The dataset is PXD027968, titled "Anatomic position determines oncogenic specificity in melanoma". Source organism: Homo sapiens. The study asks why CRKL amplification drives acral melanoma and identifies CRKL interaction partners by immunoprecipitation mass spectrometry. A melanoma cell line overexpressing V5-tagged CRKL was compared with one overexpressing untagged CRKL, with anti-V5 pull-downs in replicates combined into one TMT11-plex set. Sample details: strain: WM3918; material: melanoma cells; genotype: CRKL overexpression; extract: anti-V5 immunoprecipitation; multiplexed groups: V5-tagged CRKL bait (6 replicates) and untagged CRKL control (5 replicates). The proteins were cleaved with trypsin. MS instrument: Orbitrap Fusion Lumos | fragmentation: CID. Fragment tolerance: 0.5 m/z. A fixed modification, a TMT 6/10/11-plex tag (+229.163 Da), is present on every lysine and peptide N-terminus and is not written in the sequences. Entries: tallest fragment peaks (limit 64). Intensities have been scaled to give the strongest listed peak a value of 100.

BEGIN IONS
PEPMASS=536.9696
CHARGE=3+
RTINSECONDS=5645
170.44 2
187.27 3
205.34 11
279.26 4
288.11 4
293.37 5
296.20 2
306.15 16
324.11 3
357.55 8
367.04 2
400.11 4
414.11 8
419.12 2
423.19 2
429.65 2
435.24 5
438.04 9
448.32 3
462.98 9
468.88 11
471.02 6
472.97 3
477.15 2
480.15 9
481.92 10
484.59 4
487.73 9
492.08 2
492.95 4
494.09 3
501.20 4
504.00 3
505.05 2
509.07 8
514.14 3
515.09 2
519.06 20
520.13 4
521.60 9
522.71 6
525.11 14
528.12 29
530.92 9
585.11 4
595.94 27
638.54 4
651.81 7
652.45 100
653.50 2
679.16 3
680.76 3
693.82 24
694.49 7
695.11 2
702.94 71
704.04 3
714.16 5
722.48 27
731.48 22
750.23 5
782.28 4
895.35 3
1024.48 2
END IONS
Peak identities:
205.34: y2
306.15: y3
419.12: y4
448.32: y8²⁺
1024.48: y9
438.04: b2
357.55: b4²⁺
471.02: b6²⁺
595.94: b8²⁺
652.45: b9²⁺
702.94: b10²⁺
731.48: b11²⁺
288.11: y3-H2O
693.82: b10-H2O²⁺
722.48: b11-H2O²⁺
ID: HAFEIIHLLTGE, 99%
Theoretical neutral mass: 1607.8874 Da; Source protein: Small ribosomal subunit protein uS7 (RPS5, P46782); Residues: 95-106; Protein's organism: Homo sapiens; Precursor neutral mass: 1607.887 Da; Specificity: one end was not made by the enzyme